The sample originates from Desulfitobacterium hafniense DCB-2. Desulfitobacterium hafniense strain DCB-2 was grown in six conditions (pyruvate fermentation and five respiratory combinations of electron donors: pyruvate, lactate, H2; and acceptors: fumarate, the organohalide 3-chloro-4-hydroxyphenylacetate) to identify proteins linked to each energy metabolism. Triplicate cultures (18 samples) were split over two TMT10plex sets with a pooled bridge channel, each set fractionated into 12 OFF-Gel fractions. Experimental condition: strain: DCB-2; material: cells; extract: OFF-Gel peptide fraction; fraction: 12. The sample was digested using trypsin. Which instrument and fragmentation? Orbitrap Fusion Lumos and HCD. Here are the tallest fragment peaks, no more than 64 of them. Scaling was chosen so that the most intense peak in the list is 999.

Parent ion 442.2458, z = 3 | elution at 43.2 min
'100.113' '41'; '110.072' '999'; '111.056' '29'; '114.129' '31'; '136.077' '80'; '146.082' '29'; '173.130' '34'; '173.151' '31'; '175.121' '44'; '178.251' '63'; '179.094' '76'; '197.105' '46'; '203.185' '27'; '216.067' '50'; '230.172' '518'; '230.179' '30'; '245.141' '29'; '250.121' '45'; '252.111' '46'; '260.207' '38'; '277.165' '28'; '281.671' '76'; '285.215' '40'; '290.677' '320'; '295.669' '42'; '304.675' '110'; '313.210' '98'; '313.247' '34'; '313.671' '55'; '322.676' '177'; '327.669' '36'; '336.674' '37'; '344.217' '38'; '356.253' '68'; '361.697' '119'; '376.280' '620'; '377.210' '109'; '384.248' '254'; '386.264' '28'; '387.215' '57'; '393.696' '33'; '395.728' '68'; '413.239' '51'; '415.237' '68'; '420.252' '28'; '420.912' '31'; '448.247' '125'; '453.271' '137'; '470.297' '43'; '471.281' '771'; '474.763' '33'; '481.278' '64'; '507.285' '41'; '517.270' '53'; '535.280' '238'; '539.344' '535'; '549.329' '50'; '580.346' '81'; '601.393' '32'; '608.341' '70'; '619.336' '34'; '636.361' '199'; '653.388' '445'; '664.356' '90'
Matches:
1) [TMT6plex]-M[Oxidation]ASHNYK[TMT6plex] | 99%
Mods: a TMT 6/10/11-plex tag on the N-terminus, oxidation on M1 and a TMT 6/10/11-plex tag on K7; Molecular formula: C52[13C]8H95N13[15N]2O16S; Matched intensity: 68%; Bonds covered: 6 of 6; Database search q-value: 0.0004; From protein: protein-glutamate O-methyltransferase (Dhaf_4203, B8FTW8); Position in protein: 40-46; Species: Desulfitobacterium hafniense; Observed mass: 1323.716 Da; Termini: one end was not made by the enzyme; Order not fixed by the main ion series: none
Annotated peaks: [(110.07, "immonium H"), (136.08, "immonium Y"), (230.17, "intact tag"), (252.11, "internal-HN"), (327.67, "b4-H2O^2+"), (336.67, "b4^2+"), (376.28, "y1"), (377.21, "b1"), (384.25, "b2-CH4SO"), (387.22, "y4-NH3^2+"), (393.70, "b5^2+"), (395.73, "y4^2+"), (420.25, "a2"), (420.91, "precursor-CH4SO^3+"), (448.25, "b2"), (471.28, "b3-CH4SO"), (474.76, "y6^2+"), (507.29, "a3"), (517.27, "b3-H2O"), (535.28, "b3"), (539.34, "y2"), (608.34, "b4-CH4SO"), (636.36, "y3-NH3"), (653.39, "y3")]